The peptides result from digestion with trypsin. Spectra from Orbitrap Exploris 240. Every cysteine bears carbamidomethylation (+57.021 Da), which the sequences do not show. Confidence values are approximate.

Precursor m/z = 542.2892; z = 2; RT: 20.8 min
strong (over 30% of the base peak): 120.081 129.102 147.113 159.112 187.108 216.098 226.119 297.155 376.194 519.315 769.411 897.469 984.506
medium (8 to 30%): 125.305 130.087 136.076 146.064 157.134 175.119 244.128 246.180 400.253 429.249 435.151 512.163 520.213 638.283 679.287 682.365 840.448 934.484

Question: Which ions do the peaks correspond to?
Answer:
- y1 +K, 147.11
- y2 +V, 246.18
- y5 +SSV, 519.32
- y7 +SY, 769.41
- y8 +A, 840.45
- y9 +G, 897.47
- y10 +S, 984.51
- b2 +VS, 187.11
- b3 +G, 244.13
- y1-H2O, 129.10
- y1-NH3, 130.09
- b3-H2O, 226.12
- b4-H2O, 297.16
- a2, 159.11
- SGA internal, 216.10
- immonium Y, 136.08

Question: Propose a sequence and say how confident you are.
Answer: VSGASYSSVVK, very strong, 99%

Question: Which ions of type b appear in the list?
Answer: b2 and b3.

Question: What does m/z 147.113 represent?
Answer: What appears at m/z 147.113 is y1, namely the last residue (K), charge 1+.

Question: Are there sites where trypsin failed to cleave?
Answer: Count: 0.